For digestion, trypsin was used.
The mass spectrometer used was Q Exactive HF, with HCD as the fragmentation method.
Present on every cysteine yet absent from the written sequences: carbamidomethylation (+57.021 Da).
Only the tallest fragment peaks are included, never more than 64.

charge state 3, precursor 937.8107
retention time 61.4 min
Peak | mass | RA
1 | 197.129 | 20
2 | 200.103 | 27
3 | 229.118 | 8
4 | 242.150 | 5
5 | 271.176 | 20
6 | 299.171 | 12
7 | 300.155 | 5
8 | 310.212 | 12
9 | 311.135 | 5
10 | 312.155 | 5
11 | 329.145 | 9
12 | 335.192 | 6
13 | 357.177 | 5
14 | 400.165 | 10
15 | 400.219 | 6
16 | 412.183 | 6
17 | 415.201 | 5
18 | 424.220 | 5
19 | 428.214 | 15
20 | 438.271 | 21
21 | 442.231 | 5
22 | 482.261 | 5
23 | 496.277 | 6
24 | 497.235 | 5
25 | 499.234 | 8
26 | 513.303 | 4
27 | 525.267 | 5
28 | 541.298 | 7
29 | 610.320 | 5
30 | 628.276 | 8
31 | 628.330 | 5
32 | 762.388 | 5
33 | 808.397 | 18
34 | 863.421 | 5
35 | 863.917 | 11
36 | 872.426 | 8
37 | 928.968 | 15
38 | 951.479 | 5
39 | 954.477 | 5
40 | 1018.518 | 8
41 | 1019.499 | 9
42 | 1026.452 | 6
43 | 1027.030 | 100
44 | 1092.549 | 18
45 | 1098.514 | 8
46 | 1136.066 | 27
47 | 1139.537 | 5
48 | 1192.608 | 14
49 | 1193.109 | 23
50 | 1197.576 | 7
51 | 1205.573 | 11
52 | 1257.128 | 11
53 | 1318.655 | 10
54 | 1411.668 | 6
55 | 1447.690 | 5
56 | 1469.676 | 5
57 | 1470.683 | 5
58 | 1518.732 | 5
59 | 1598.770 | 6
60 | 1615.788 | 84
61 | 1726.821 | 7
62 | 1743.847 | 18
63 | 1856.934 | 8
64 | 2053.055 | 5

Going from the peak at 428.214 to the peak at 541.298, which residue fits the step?
The gap amounts to 113.084; the matching residue is leucine or isoleucine (L/I) at residue mass 113.084.

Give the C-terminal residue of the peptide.
Lysine, symbol K.

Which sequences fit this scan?
AGAVELSMPVIQPAELWQETGRWDK (firm)

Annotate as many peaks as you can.
y6 (762.388); y8 (1019.499); y9 (1205.573); y10 (1318.655); y11 (1447.690); y12 (1518.732); y13 (1615.788); y13++ (808.397); y14 (1743.847); y14++ (872.426); y15 (1856.934); y15++ (928.968); y17 (2053.055); y17++ (1027.030); y18++ (1092.549); y19++ (1136.066); y20++ (1192.608); y21++ (1257.128); b3 (200.103); b4 (299.171); b5 (428.214); b6 (541.298); b7 (628.330); y13-NH3 (1598.770); y14-NH3 (1726.821); y14-H2O++ (863.421); y14-NH3++ (863.917); y17-NH3++ (1018.518); b7-H2O (610.320); a4 (271.176); a5 (400.219); a6 (513.303); internal PV (197.129); internal VE (229.118); internal IQ (242.150); internal AVE (300.155); internal PVI (310.212); internal GAVE (357.177); internal SMPV (415.201); internal PVIQ (438.271); y20++ iso1 (1193.109)

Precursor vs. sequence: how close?
The deviation from the calculated m/z of 937.8093 is +1.5 ppm.

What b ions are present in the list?
b3, b4, b5, b6 and b7.

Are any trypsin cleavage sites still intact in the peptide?
Yes, 1: after R22.

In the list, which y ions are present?
y6, y8, y9, y10, y11, y12, y13, y14, y15, y17, y18, y19, y20 and y21.